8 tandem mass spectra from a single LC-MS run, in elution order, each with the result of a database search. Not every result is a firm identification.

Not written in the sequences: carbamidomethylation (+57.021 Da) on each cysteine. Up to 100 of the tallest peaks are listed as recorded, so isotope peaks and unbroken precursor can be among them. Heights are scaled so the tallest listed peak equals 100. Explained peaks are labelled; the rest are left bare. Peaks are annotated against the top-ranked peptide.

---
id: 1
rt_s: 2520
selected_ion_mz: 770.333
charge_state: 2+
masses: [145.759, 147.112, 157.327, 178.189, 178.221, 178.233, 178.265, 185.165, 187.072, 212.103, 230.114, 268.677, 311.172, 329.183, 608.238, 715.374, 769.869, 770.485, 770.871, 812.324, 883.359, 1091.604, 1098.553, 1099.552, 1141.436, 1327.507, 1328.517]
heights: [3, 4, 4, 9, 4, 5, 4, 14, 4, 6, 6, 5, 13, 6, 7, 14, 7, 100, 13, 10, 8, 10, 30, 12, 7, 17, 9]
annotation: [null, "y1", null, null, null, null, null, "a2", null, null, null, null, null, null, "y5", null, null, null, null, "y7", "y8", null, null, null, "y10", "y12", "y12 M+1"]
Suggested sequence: LVGEEEAGFGECDK, 90%
Taxon: Homo sapiens
Apparently also in the isolation window: GATVLPANTPGNVGSGK, charge 2, m/z 770.41; its peaks: b3 230.11, b4 329.18, y8 715.37, y12 1098.55

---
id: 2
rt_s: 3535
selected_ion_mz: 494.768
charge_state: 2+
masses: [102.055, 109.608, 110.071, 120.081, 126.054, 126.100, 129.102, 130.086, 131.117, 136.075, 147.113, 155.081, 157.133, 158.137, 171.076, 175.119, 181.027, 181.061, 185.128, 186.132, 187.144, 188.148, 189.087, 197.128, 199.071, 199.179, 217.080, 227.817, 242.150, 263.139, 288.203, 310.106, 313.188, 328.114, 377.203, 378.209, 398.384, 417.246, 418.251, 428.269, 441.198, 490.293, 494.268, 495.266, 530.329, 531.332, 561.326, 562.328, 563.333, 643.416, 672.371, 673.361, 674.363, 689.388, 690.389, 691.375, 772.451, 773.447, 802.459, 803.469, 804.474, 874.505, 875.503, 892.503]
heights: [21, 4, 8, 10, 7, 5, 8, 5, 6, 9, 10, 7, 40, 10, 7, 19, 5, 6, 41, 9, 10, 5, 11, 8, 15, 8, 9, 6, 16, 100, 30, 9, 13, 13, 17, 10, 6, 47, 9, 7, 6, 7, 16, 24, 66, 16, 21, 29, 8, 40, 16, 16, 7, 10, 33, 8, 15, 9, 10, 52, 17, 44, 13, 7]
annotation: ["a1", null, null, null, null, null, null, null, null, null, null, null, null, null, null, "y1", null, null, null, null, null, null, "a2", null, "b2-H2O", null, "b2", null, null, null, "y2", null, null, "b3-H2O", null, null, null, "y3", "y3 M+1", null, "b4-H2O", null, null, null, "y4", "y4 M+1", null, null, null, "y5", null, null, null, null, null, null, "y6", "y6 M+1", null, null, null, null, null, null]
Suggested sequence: ESELIELR, 99%
Taxon: Homo sapiens

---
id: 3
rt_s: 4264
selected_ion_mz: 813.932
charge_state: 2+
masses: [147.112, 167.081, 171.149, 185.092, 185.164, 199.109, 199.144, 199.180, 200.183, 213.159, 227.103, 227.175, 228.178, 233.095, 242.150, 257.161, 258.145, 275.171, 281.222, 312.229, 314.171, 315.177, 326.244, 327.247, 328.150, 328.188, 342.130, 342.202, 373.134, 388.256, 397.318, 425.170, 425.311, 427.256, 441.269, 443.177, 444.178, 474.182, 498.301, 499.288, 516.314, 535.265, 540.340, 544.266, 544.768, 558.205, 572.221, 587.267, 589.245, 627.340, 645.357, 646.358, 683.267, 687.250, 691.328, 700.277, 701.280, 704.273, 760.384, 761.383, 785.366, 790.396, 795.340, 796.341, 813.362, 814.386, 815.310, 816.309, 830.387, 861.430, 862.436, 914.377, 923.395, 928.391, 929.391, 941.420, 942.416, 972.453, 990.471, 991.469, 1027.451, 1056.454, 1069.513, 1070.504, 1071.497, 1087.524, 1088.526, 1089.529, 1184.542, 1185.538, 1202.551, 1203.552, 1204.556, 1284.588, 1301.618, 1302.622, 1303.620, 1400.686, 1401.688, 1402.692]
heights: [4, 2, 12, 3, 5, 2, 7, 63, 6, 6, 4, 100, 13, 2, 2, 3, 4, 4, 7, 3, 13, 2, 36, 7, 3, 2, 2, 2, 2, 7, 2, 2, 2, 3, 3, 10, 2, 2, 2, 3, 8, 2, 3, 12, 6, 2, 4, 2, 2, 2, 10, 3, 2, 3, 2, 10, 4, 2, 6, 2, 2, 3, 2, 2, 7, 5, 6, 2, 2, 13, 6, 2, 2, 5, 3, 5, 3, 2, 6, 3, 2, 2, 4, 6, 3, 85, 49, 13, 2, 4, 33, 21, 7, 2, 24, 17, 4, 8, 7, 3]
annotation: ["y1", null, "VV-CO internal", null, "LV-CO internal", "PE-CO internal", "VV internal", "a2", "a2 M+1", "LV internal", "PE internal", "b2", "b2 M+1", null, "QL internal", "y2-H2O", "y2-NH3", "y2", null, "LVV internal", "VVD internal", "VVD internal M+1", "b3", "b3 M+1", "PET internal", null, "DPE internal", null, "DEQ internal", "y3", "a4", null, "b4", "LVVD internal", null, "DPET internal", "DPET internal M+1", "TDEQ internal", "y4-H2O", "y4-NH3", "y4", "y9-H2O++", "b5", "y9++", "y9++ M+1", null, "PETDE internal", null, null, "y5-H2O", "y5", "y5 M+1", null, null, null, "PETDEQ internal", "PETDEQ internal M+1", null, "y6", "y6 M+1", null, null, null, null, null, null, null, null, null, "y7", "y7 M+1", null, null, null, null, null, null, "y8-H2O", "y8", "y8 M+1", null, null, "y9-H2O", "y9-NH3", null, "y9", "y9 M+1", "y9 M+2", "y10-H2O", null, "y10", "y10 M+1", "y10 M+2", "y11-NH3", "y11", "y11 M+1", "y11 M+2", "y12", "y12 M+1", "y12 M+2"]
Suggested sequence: LLVVDPETDEQLQK, 99%
Taxon: Homo sapiens

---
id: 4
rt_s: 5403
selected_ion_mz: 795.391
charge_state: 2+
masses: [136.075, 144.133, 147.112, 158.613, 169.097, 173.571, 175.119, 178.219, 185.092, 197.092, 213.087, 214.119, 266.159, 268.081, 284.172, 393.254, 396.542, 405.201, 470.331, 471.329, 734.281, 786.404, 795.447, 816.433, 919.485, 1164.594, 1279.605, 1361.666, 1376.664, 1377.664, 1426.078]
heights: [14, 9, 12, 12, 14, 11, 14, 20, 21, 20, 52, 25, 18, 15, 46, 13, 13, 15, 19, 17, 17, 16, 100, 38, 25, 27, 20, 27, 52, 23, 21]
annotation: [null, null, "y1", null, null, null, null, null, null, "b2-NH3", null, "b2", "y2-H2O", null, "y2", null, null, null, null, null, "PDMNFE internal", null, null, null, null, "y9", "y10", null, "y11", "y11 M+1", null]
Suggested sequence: VNPDMNFEVFIHK, 90%
Taxon: Homo sapiens

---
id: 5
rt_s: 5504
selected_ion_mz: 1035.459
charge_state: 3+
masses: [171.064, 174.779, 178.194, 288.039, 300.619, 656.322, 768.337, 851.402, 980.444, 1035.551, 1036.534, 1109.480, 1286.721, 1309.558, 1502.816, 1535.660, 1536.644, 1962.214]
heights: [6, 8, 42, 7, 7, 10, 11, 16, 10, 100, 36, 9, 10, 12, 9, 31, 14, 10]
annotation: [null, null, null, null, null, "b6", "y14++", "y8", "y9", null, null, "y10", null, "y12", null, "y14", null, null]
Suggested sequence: AEVQEVVWGEGAGAGEPEAEEEGDFVNSGR, 60%

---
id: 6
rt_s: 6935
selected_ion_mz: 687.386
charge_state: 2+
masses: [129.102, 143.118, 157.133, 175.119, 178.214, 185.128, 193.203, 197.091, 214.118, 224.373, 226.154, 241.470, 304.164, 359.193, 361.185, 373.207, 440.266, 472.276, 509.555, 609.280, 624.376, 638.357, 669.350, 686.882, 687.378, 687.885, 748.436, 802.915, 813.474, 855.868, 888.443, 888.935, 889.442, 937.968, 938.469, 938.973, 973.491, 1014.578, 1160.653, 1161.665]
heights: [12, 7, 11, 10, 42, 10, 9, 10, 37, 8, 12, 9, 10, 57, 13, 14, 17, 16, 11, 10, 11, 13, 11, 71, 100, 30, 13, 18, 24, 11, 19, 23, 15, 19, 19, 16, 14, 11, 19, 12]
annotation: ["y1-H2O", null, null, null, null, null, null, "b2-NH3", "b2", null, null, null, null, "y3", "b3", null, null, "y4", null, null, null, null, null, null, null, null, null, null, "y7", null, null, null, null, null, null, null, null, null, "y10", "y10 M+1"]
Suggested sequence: VNFTVEVLLPDK, 90%
Taxon: Homo sapiens

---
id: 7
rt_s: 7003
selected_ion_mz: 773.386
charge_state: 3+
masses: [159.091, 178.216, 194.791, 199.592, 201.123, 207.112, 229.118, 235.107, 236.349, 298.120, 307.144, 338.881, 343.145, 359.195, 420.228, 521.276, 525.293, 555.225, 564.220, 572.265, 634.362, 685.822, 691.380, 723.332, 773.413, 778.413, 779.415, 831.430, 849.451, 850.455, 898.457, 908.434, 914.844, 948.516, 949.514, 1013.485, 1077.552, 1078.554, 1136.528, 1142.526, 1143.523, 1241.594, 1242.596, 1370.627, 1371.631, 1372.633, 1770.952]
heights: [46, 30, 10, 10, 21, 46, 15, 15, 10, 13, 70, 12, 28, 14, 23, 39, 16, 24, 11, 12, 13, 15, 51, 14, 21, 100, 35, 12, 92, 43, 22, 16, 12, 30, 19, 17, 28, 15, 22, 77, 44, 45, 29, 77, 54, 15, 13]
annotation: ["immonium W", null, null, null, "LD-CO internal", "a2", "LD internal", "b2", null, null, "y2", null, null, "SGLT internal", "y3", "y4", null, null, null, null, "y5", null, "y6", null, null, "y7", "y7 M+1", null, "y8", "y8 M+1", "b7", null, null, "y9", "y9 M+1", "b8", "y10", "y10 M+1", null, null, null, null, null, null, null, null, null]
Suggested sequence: AYWQVHLDQVEVASGLTLCK isolated at M+1, 90%

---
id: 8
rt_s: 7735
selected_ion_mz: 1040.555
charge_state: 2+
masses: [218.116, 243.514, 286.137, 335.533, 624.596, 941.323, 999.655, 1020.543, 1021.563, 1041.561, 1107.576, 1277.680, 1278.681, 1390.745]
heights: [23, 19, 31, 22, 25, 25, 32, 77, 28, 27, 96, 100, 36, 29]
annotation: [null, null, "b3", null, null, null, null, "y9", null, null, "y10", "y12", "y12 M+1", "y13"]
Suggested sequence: DVAVYAALGLSPSQTYIVGR, 90%
Taxon: Homo sapiens

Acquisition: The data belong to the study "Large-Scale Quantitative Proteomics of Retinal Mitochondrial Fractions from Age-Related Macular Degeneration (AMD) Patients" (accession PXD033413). The analysed material came from Homo sapiens. Sample conditions: material: retinal pigment epithelium, organelle-enriched fraction; clinical group: no AMD (Minnesota Grading System stage 1). Digested with trypsin. Instrument = Orbitrap Fusion Lumos.